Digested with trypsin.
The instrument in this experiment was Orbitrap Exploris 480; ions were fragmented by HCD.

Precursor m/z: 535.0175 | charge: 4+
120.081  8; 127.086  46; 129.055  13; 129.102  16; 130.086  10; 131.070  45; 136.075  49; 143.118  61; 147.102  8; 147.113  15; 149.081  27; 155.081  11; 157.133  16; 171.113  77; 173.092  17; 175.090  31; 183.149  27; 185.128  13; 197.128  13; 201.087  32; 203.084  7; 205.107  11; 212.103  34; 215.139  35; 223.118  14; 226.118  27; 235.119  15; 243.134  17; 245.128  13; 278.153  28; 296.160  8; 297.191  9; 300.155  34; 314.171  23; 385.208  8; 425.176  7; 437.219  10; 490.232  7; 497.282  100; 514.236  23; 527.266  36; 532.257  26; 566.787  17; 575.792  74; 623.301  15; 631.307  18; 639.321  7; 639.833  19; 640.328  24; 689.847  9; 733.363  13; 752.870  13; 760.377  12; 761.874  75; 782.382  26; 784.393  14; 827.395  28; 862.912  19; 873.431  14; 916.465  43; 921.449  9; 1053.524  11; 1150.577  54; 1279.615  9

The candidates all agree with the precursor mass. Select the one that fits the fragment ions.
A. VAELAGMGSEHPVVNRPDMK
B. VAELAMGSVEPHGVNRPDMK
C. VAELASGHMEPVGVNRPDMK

The answer is VAELAMGSVEPHGVNRPDMK, option B.

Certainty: high, 99%
Matched peaks: y1-H2O 129.10, y1-NH3 130.09, a2 143.12, y1 147.11, int(LA-CO) 157.13, b2 171.11, int(AE-CO) 173.09, int(AM-CO) 175.09, int(LA) 185.13, int(AE) 201.09, int(AM) 203.08, int(EL-CO) 215.14, int(PH) 235.12, int(EL) 243.13, y2 278.15, int(AEL-H2O) 296.16, b3 300.16, int(AEL) 314.17, int(AELA) 385.21, y4 490.23, y9(2+) 527.27, y10-H2O(2+) 566.79, y10(2+) 575.79, y11-H2O(2+) 631.31, y12(2+) 689.85, y13(2+) 733.36, y14-H2O(2+) 752.87, y6 760.38, y14(2+) 761.87, y15(2+) 827.40, y16(2+) 862.91, y8 916.47, b18-H2O(2+) 921.45, y9 1053.52, y10 1150.58, y11 1279.62